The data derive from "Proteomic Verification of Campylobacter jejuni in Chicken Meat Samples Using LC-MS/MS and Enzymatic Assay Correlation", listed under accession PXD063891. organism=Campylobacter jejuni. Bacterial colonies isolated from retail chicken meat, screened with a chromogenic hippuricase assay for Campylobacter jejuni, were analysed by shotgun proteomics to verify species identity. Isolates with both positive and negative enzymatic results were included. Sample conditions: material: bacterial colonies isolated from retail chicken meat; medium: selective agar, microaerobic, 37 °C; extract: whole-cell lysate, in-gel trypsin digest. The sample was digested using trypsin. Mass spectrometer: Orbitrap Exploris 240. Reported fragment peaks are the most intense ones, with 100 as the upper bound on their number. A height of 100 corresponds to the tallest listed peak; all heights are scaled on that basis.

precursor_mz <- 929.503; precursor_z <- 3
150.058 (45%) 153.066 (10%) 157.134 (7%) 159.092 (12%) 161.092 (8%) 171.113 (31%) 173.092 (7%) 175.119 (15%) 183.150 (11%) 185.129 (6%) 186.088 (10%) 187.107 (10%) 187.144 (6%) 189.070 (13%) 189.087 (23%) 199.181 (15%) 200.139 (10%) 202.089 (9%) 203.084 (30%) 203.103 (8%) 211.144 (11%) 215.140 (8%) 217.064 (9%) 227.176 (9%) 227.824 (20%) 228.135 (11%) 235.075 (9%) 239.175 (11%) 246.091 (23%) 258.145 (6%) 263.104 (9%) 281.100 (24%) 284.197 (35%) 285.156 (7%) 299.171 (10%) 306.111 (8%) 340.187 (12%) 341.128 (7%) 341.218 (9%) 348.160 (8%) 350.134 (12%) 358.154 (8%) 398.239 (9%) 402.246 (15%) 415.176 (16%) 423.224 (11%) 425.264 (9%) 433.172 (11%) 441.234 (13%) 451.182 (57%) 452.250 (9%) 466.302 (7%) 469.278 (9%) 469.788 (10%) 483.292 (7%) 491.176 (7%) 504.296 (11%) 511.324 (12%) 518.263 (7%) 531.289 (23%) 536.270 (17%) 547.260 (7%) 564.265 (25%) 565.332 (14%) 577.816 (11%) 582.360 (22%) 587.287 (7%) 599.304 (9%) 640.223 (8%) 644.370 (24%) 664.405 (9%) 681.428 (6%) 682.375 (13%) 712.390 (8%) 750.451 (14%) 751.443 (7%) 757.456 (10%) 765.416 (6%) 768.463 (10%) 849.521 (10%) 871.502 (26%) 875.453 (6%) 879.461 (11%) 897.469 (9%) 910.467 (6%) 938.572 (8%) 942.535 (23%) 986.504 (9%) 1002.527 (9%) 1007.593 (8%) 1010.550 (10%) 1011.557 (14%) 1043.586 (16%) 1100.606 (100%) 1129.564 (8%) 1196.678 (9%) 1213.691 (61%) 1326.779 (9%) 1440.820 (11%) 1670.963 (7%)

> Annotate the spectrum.
a2 161.092 | y1 175.119 | b2 189.087 | internal IIG 284.197 | internal ANI 299.171 | internal PIE 340.187 | internal NII 341.218 | internal SFD 350.134 | internal NIIG 398.239 | y3 402.246 | b4-H2O 433.172 | internal PIET 441.234 | b4 451.182 | y4 531.289 | a5 536.270 | b5 564.265 | y5 644.370 | internal PIETLQ 682.375 | y6 757.456 | y7 871.502 | y8 942.535 | y9 1043.586 | y10 1100.606 | y11 1213.691 | y12 1326.779 | y13 1440.820

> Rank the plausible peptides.
- TSFDIPIETLQTNIIGTANILENIR (secure)

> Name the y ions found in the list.
y1, y3, y4, y5, y6, y7, y8, y9, y10, y11, y12 and y13.

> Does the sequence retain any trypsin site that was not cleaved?
None.

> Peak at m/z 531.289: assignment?
It is y4 at m/z 531.289: the last 4 residues (ENIR), charge 1+.